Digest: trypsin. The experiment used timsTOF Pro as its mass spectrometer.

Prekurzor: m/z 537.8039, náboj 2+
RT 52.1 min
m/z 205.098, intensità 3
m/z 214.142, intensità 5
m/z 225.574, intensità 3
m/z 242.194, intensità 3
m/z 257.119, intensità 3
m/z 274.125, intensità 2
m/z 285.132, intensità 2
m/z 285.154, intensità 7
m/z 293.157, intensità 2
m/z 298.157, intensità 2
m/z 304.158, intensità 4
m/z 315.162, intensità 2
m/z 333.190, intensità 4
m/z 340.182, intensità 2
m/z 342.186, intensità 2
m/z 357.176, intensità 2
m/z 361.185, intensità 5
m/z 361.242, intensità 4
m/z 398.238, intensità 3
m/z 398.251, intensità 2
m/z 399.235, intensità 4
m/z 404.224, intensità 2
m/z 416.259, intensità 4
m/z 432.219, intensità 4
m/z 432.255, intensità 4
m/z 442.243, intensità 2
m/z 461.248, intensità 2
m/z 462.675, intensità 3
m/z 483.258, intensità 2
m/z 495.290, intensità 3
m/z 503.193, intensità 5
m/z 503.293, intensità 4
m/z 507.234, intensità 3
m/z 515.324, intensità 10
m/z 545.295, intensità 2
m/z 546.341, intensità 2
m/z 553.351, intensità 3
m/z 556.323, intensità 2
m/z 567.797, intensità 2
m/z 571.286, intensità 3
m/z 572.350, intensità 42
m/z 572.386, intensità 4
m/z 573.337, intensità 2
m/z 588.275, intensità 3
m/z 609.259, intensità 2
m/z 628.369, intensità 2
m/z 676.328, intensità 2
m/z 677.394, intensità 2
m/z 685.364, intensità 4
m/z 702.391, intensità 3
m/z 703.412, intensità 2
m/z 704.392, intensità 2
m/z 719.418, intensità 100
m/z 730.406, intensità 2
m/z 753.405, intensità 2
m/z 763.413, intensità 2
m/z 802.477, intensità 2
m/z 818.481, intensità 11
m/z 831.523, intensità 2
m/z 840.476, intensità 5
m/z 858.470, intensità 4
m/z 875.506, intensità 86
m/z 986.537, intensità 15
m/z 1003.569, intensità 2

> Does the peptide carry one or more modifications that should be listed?
The answer is no.

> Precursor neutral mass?
1073.593 Da, where the mass equals 2 times (m/z − 1.00728).

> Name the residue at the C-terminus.
Residue: arginine (R).

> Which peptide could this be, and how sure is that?
AQGVFGVQLR, 99%

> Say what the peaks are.
205.098 -> internal FG, 257.119 -> b3, 285.154 -> internal QGV, 361.185 -> internal GVFG, 398.238 -> internal GVQL, 398.251 -> y3-H2O, 399.235 -> y3-NH3, 416.259 -> y3, 432.219 -> internal QGVF, 515.324 -> y4, 572.350 -> y5, 702.391 -> y6-NH3, 719.418 -> y6, 818.481 -> y7, 858.470 -> y8-NH3, 875.506 -> y8, 986.537 -> y9-NH3, 1003.569 -> y9

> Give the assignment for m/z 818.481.
Assignment for m/z 818.481: y7, i.e. the last 7 residues (VFGVQLR), charge 1+.